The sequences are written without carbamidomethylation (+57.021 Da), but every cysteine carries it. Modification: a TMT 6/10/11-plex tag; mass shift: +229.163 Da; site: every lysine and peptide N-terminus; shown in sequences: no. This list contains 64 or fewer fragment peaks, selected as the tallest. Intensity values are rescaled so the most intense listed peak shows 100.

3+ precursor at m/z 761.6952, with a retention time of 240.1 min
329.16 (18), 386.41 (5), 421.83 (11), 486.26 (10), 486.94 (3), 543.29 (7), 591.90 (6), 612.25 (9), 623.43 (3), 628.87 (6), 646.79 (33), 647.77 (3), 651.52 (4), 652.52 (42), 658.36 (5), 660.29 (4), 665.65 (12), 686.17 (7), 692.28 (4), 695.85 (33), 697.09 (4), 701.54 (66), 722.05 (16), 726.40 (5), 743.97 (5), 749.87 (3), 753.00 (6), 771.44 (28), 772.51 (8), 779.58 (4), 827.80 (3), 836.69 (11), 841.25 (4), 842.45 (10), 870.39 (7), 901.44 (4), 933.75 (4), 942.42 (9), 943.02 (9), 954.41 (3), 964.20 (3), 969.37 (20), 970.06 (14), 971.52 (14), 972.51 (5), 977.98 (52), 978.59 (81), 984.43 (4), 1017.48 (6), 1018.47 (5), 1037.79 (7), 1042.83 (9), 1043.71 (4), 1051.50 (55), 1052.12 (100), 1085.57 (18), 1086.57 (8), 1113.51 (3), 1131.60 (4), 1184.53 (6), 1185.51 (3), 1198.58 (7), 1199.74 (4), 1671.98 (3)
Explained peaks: y2 at 329.16; y5 at 612.25; y6 at 726.40; y7 at 841.25; y8 at 954.41; y10 at 1198.58; b3 at 486.26; b5 at 658.36; b6 at 771.44; b7 at 842.45; b7++ at 421.83; b8 at 971.52; b9 at 1085.57; b9++ at 543.29; b10++ at 591.90; b11++ at 665.65; b12++ at 722.05; b13++ at 779.58; b14++ at 836.69; b16++ at 942.42; b17++ at 977.98; b18++ at 1051.50; b18-H2O++ at 1042.83; b17-H2O++ or b17-NH3++ at 969.37; b6 M+1 at 772.51; b8 M+1 at 972.51; b9 M+1 at 1086.57; y10 M+1 at 1199.74
Top hit: NAADGIAENPFLDNPDAFY (prob. 0.90)
PTMs: only the fixed ones; Elemental formula: C100[13C]4H148N23[15N]O34; Precursor error: -2.5 ppm; Matched intensity: 42%; Protein match: Pleckstrin (Plek, Q4KM33); Location: 199-217; Species: Rattus norvegicus; Precursor neutral mass: 2282.064 Da

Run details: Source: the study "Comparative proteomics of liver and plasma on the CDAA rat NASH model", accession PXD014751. Sample species: Rattus norvegicus. Experimental condition: strain: Han Wistar (RjHan:WI); time: 12 weeks on diet; diet: CDAA and CSAA animals mixed in one TMT plex. The peptides come from proteins digested with trypsin. For these measurements the instrument was Orbitrap Fusion Lumos and fragmentation was done by CID. The fragment scans are low resolution (about ±0.5 m/z).